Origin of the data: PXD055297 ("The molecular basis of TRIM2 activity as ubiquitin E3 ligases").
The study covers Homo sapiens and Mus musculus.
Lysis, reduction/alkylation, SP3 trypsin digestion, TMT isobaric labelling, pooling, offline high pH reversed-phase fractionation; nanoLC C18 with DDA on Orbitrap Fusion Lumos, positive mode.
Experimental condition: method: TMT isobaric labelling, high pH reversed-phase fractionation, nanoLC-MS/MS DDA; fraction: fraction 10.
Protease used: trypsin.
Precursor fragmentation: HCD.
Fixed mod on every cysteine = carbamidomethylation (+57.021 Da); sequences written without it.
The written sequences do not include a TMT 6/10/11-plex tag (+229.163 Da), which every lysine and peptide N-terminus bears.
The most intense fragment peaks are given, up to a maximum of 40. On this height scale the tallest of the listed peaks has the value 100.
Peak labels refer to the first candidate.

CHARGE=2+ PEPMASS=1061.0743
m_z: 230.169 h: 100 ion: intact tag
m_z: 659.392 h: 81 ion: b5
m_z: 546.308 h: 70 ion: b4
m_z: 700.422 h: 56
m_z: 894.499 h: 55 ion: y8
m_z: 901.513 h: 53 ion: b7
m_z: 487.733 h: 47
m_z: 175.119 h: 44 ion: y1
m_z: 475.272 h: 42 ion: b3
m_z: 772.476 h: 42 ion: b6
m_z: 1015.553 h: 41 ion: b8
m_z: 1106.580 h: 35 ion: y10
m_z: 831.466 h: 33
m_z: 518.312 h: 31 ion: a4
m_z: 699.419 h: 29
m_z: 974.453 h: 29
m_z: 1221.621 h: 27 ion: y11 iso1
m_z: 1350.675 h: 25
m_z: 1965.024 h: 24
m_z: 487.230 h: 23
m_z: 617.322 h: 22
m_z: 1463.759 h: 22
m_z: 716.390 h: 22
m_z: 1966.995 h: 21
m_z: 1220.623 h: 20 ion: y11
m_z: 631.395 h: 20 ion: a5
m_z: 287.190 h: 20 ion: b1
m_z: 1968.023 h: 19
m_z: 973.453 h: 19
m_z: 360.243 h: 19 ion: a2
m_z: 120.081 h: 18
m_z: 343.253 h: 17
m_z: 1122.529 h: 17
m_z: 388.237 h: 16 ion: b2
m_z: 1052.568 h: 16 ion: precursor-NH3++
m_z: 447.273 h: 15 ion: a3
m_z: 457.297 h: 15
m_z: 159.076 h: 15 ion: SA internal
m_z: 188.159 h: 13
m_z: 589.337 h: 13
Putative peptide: GTSALLENPDTGSVYVLR
Confidence: 99%
Alternatives: none
Elemental formula: C90[13C]4H154N23[15N]O31; Calculated monoisotopic mass: 2120.1316 Da; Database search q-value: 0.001; Neutral mass: 2120.134 Da